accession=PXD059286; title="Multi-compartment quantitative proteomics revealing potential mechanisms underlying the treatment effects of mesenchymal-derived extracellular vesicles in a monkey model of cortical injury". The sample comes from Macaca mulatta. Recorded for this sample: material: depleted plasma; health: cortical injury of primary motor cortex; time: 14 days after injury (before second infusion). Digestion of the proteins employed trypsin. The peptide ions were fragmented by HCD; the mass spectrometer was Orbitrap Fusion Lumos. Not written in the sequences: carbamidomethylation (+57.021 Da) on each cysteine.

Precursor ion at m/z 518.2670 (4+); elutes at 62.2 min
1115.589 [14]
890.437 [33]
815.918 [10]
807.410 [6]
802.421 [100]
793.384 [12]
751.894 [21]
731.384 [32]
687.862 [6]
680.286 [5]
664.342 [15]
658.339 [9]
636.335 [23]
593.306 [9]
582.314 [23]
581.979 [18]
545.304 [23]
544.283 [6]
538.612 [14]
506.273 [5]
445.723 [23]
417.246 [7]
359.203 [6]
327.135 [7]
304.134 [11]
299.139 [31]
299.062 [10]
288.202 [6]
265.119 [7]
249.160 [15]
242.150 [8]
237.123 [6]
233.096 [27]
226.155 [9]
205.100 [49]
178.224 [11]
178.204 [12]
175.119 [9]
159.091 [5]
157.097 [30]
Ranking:
- YYLQGAKMPKPEASFSPR 99%
Modified residues: none
Formula: C95H144N24O26S
Mass error: -0.7 ppm
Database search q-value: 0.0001
Neutral mass: 2069.039 Da
Residues whose order the peaks leave open: G5-A6, K7-M8, P9-K10, S16-P17
Peaks accounted for: y1 175.12, a2 299.14, b2 327.14, y3 359.20, y8²⁺ 445.72, y4 506.27, y15³⁺ 544.28, y16³⁺ 581.98, y16³⁺ 13C 582.31, y5 593.31, y17³⁺ 636.34, y6 664.34, y12²⁺ 687.86, y14²⁺ 751.89, y7 793.38, b7-NH3 807.41, y15²⁺ 815.92, y8 890.44, y10 1115.59
Probably mixed in: TMAWQEIR, charge 2, m/z 517.76; its peaks: b2 233.10, y2 288.20, b3 304.13, y3 417.25, y4 545.30, y5 731.38, y6 802.42